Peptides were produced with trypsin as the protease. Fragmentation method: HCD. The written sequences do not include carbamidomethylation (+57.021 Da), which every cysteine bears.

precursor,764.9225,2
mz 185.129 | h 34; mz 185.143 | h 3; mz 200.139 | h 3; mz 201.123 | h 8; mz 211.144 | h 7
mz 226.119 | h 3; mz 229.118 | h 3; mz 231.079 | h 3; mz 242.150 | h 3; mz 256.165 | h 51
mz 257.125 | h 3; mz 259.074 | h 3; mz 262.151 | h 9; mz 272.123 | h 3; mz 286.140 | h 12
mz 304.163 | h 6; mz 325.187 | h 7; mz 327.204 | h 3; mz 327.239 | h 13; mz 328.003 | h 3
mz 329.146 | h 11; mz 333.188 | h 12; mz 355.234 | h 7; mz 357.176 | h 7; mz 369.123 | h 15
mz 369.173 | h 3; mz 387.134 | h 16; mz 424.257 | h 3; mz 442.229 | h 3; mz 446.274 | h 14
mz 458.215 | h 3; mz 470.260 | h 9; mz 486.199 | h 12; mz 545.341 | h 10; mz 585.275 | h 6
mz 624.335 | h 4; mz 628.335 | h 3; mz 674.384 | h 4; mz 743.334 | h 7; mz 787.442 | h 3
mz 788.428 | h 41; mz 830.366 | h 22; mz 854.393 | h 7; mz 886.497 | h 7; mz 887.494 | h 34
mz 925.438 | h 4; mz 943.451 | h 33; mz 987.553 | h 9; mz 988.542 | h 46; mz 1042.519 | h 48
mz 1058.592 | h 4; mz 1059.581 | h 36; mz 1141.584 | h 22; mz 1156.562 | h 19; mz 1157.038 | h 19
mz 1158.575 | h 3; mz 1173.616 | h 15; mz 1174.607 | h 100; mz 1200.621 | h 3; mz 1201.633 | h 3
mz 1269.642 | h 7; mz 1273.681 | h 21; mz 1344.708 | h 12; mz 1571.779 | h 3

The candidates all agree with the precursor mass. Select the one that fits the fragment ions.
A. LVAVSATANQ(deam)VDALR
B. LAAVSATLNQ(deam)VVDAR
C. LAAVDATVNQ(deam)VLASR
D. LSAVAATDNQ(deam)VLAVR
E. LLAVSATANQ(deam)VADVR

C, that is, LAAVDATVNQ(deam)VLASR.

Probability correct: 0.95
Identified fragments:
y11 1174.61
b3 256.17
y9 988.54
y7 788.43
y10 1059.58
y8 887.49
b2 185.13
y12 1273.68
y4 446.27
a4 327.24
y13 1344.71
y3 333.19
int. AVD 286.14
y5 545.34
b5 470.26
y2 262.15
int. TV 201.12
int. AAVD 357.18
b4 355.23
b7-H2O 624.34
y6 674.38
int. VNQ(deam)V 442.23
y12-H2O++ 628.34
int. Q(deam)V 229.12
int. AAV 242.15